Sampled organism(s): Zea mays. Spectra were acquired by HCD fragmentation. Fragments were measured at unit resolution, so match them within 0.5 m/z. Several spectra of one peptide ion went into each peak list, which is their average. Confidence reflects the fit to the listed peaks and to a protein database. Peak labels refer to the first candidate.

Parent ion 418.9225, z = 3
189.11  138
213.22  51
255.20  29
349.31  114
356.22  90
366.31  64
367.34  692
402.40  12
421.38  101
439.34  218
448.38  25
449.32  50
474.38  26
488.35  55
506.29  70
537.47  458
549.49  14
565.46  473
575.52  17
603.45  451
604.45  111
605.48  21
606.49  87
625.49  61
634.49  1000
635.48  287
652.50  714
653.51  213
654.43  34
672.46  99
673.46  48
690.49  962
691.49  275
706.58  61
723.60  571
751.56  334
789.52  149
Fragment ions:
| m/z | ion |
|---|---|
| 603.45 | y5+ |
| 690.49 | y6+ +S |
| 789.52 | y7+ +V |
| 367.34 | b3+ +RPI |
| 565.46 | b5+ +VV |
| 652.50 | b6+ +S |
| 751.56 | b7+ +V |
| 672.46 | y6-H2O+ |
| 349.31 | b3-H2O+ |
| 448.38 | b4-H2O+ |
| 449.32 | b4-NH3+ |
| 634.49 | b6-H2O+ |
| 604.45 | y5+ 13C |
| 635.48 | b6-H2O+ 13C |
| 653.51 | b6+ 13C |
| 691.49 | y6+ 13C |
Possible identities:
1) RPIVVSVLSER (0.99)
Formula: C55H99N17O16; Monoisotopic mass: 1253.7456 Da; Bonds covered: 5 of 10